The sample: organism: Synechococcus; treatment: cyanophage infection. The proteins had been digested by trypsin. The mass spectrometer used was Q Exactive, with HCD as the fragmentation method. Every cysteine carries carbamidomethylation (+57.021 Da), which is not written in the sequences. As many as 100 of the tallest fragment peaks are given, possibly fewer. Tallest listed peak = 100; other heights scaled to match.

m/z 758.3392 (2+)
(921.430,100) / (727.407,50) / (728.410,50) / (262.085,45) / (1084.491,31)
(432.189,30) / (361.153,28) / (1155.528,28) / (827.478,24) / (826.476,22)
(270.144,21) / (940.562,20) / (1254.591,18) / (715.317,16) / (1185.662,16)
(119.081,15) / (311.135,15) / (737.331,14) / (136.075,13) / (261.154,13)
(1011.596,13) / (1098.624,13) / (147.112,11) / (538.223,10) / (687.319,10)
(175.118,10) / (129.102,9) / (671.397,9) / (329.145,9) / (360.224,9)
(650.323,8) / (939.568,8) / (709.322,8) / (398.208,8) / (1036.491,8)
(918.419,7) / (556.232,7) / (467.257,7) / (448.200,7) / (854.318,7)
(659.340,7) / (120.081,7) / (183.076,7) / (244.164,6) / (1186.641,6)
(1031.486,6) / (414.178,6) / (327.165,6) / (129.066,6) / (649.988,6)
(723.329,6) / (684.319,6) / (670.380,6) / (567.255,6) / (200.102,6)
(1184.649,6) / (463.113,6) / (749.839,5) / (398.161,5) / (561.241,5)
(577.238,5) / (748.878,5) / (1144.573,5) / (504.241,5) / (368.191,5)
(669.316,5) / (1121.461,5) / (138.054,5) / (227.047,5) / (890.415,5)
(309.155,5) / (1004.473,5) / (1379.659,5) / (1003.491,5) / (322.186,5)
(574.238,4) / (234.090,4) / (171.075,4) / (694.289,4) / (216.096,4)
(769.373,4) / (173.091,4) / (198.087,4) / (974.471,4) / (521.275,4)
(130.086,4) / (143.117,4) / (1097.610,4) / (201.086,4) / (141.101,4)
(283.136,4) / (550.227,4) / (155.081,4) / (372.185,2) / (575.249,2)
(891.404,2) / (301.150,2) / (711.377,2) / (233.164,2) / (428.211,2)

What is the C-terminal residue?
K, that is, lysine.

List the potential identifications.
TCVAYPTSDCTIK
Conf.: 99%
Runners-up: none close

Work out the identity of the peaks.
y1 (147.11), y4 (521.28), y6 (723.33), y8 (921.43), y9 (1084.49), y10 (1155.53), y11 (1254.59), b2 (262.09), b3 (361.15), b4 (432.19), y1-H2O (129.10), y1-NH3 (130.09), y4-NH3 (504.24), b4-H2O (414.18), b5-H2O (577.24), a2 (234.09), immonium Y (136.08)